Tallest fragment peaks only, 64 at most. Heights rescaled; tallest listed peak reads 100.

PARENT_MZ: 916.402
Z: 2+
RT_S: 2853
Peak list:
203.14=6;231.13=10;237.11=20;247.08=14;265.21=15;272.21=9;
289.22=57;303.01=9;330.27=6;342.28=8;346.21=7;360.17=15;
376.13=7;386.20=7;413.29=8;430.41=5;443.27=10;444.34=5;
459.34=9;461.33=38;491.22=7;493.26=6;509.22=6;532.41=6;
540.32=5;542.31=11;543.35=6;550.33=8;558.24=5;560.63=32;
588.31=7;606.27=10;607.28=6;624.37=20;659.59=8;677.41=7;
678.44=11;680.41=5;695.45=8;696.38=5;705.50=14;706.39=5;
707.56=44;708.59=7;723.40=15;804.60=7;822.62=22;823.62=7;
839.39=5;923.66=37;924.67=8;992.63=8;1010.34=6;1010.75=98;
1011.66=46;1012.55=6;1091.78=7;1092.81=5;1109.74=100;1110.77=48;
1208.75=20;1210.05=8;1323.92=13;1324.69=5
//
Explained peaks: 1109.74 -> y10 | 1010.75 -> y9 | 289.22 -> y2 | 1110.77 -> y10 13C | 1011.66 -> y9 13C | 707.56 -> y6 | 461.33 -> y4 | 923.66 -> y8 | 560.63 -> y5 | 822.62 -> y7 or b7 | 624.37 -> b5 | 237.11 -> a2 | 1208.75 -> y11 | 265.21 -> b2 | 723.40 -> b6 | 705.50 -> b6-18 | 1323.92 -> y12 | 606.27 -> b5-18 | 443.27 -> y4-18 | 272.21 -> y2-17 | 992.63 -> b9-18 or y9-18 | 695.45 -> a6 | 924.67 -> y8 13C | 491.22 -> b4-18 | 1091.78 -> y10-18 | 708.59 -> y6 13C | 509.22 -> b4 | 706.39 -> b6-18 13C
Peptide: YTEDDVVSTDFVGDNR
Posterior probability: 0.99
Modified residues: none | Share of listed intensity explained: 73% | Bonds covered: 10 of 15 | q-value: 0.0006 | Measured neutral mass: 1830.789 Da | Specificity: one end was not made by the enzyme | Residues whose order the peaks leave open: Y1-T2, E3-D4, T9-D10, G13-D14, N15-R16

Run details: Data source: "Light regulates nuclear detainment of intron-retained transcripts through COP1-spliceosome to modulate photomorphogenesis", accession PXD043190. This sample is of Arabidopsis thaliana origin. Cleavage enzyme: trypsin. For these measurements the instrument was Orbitrap Fusion and fragmentation was done by HCD. Fragment m/z values are accurate only to about 0.5.